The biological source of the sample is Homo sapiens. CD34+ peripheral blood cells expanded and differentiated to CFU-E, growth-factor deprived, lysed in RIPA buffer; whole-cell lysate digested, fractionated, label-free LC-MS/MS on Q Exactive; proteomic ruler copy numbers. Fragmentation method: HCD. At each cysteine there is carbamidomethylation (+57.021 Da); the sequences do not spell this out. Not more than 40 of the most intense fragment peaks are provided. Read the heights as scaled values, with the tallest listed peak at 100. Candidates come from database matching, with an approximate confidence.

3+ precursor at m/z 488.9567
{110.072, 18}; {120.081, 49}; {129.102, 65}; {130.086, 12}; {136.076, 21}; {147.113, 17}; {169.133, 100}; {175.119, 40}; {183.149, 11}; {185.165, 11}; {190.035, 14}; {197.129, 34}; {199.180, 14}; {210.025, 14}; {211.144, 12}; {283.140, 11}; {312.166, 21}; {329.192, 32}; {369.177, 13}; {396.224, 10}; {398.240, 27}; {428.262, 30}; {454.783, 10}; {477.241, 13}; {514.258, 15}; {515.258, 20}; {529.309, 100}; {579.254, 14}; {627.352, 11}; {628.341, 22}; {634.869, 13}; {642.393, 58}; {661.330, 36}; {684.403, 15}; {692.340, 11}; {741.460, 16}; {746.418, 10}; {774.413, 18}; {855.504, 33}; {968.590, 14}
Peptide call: PVGDKLNVITVGPR (99%)
PTMs: none; Chemical formula: C65H113N19O19; Calculated mass: 1463.8460 Da; Precursor error: +1.5 ppm; Share of listed intensity explained: 52%; Backbone bonds with an ion: 11 of 13; Protein match: Catalase (CAT, P04040); Protein positions: 34-47; Taxon: Homo sapiens; Neutral mass: 1463.848 Da; Residues the ladder does not order: G3-D4, G12-P13
Fragment annotation:
a2	169.13
y1	175.12
b2	197.13
y3-17	312.17
y3	329.19
b4	369.18
y4	428.26
y5	529.31
y12^2	634.87
y6	642.39
y13^2	684.40
y7	741.46
y8	855.50
y9	968.59